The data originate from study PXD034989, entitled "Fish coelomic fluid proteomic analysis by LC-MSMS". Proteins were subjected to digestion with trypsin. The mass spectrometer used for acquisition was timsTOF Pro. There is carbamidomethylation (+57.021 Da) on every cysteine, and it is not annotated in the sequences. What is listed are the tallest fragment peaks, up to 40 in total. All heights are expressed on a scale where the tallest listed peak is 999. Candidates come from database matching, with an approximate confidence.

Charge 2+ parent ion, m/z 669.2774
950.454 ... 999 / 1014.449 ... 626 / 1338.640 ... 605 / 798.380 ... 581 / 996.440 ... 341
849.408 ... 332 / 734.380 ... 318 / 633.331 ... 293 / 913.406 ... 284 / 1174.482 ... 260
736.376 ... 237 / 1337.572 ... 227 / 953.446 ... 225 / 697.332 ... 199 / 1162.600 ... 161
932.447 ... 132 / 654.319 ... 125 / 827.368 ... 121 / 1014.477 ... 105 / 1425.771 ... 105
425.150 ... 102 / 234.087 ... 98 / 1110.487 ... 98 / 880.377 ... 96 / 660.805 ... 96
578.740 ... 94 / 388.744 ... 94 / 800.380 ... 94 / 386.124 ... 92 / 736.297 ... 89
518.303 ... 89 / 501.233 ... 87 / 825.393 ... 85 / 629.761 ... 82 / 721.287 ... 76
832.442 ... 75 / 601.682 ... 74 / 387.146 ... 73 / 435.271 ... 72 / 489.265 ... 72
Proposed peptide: YCTDTDM[+15.9949]LFR 99%
Modifications: oxidation on M7 | Molecular formula: C56H84N14O20S2 | Calculated mass: 1336.5428 Da | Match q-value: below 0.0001 | Residues the ladder does not order: D6-M7, L8-R10
Fragment assignments: b3 at 425.150, y3 at 435.271, y9-H2O++ at 578.740, y5-CH4SO at 633.331, y5 at 697.332, y6-CH4SO at 734.380, y6 at 798.380, y7-CH4SO at 849.408, y7 at 913.406, y8-CH4SO at 950.454, y8-H2O at 996.440, y8 at 1014.449, y9-CH4SO at 1110.487, y9 at 1174.482